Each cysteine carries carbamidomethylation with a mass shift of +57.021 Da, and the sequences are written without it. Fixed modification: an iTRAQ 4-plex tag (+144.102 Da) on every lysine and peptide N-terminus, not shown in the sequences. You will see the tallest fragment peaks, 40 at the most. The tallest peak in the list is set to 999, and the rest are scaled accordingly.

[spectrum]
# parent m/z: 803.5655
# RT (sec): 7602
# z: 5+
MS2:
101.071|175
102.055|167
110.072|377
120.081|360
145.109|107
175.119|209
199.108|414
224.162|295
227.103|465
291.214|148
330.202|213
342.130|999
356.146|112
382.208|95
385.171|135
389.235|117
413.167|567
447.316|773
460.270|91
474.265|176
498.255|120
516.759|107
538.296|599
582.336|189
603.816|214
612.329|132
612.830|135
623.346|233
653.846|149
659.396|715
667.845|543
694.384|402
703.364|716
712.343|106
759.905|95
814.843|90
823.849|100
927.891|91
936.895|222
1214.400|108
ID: MLPHAPGVQMQAIPEDAIPEES(ph)GDEDEEDPDKR
Estimated confidence: 90%
Modified residues: phosphorylation on S22
Chemical formula: C160[13C]6H262N43[15N]2O64PS2
Calculated mass: 4012.7951 Da
Mass error: -1.0 ppm
Share of listed intensity explained: 83%
Bonds covered: 13 of 32
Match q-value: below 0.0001
Organism: Mus musculus
Neutral mass: 4012.791 Da
Order not shown by the fragments: M1-L2, P3-H4, P6-V8, P14-D26, E27-D29, P30-D31
Peak annotations: 175.119 y1; 447.316 y2; 224.162 y2++; 659.396 y4; 330.202 y4++; 516.759 y7++; 389.235 b2; 623.346 b4; 694.384 b5; 474.265 b8++; 538.296 b9++; 603.816 b10++; 667.845 b11++; 703.364 b12++; 759.905 b13++; 823.849 y13-H3PO4++; 936.895 y15-H3PO4++; 199.108 int(PE-CO); 227.103 int(PE); 342.130 int(PED); 356.146 int(PEE); 382.208 int(PGVQ); 413.167 int(PEDA); 101.071 immonium Q; 102.055 immonium E; 110.072 immonium H; 145.109 whole tag

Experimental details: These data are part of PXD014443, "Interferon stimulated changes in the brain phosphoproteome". This one is from Mus musculus. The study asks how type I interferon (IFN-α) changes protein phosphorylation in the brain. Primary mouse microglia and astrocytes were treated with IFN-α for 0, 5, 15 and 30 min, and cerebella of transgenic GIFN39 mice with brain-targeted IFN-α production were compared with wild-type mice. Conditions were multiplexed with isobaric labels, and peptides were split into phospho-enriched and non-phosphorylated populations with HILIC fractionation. Experimental condition: material: primary astrocytes; extract: singly phosphorylated peptides; fraction: 2. enzyme=trypsin. The data come from Q Exactive.